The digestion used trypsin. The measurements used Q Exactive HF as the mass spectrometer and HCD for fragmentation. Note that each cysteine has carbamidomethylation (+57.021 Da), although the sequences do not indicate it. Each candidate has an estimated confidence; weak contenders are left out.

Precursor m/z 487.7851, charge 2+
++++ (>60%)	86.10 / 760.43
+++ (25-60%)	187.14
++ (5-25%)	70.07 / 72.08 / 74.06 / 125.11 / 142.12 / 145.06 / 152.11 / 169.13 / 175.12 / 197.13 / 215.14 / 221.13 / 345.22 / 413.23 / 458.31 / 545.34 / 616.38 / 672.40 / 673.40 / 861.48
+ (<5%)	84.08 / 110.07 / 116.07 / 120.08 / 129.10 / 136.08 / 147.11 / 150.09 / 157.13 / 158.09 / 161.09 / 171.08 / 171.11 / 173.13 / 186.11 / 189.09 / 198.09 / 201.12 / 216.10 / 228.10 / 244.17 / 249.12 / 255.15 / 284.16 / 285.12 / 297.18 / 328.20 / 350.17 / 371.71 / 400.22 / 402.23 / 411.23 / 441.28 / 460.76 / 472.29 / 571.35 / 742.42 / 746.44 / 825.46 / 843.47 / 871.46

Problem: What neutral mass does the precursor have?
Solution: Result 973.556 Da; calc: (m/z − 1.00728) × 2.

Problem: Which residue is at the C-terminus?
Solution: The residue is arginine (R).

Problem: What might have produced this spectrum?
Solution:
- LTSGASLGLR: confident

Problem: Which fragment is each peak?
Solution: [(74.06, "Imm-T"), (86.10, "Imm-L/I"), (145.06, "internal SG"), (158.09, "y1-NH3"), (161.09, "internal TS-CO"), (171.08, "internal TS-H2O"), (171.11, "internal LG"), (173.13, "internal SL-CO"), (175.12, "y1"), (187.14, "a2"), (189.09, "internal TS"), (197.13, "b2-H2O"), (198.09, "internal SGA-H2O"), (201.12, "internal SL"), (215.14, "b2"), (216.10, "internal SGA"), (284.16, "b3-H2O"), (328.20, "y3-NH3"), (345.22, "y3"), (371.71, "y8-H2O²⁺"), (441.28, "y4-NH3"), (458.31, "y4"), (545.34, "y5"), (616.38, "y6"), (673.40, "y7"), (742.42, "y8-H2O"), (760.43, "y8"), (843.47, "y9-H2O"), (861.48, "y9")]

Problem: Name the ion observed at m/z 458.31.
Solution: It is y4 at m/z 458.31: the last 4 residues (LGLR), charge 1+.